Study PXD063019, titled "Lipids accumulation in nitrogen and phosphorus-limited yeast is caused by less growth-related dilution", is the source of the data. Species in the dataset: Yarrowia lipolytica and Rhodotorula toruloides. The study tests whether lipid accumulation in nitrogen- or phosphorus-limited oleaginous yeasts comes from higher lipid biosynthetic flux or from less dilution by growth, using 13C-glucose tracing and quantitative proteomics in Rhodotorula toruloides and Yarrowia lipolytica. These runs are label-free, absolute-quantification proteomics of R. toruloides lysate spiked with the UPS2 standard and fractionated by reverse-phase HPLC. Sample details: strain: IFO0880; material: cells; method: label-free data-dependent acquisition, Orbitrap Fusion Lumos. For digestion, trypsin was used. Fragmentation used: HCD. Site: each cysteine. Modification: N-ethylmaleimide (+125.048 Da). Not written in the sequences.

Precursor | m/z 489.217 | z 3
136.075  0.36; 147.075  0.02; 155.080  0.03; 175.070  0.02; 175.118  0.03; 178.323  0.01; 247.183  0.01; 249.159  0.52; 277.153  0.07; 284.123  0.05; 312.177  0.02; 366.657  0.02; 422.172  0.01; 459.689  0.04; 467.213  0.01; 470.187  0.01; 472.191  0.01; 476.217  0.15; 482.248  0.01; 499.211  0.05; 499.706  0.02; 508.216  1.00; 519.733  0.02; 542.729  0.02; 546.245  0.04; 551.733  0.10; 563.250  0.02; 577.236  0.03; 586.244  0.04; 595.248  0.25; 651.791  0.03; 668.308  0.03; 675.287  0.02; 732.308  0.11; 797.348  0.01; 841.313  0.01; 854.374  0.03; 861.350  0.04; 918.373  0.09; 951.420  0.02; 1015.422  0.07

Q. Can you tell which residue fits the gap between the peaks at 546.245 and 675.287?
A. The gap comes to 129.042. The residue that fits is glutamate (E), residue mass 129.043.

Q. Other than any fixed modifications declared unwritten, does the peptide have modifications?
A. Affirmative: oxidation on M11.

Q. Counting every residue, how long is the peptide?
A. Number of residues: 13.

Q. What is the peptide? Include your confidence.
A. YISSPGEGESM[Oxidation]HR
Probability correct: 0.99

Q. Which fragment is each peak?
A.
imm. Y	136.075
int(SS-CO)	147.075
int(PG)	155.080
int(SS)	175.070
y1	175.118
a2	249.159
b2	277.153
int(PGE)	284.123
y2	312.177
y6^2+	366.657
y7-H2O^2+	422.172
y8^2+	459.689
int(PGEGE)	470.187
y9-CH4SO^2+	476.217
y4-CH4SO	482.248
y9-H2O^2+	499.211
y9-NH3^2+	499.706
y9^2+	508.216
y10-CH4SO^2+	519.733
y10-H2O^2+	542.729
y4	546.245
y10^2+	551.733
y11-CH4SO^2+	563.250
y11-H2O^2+	586.244
y11^2+	595.248
y12^2+	651.791
y6-CH4SO	668.308
y5	675.287
y6	732.308
y7-CH4SO	797.348
y8-CH4SO	854.374
y7	861.350
y8	918.373
y9-CH4SO	951.420
y9	1015.422

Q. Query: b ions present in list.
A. b2.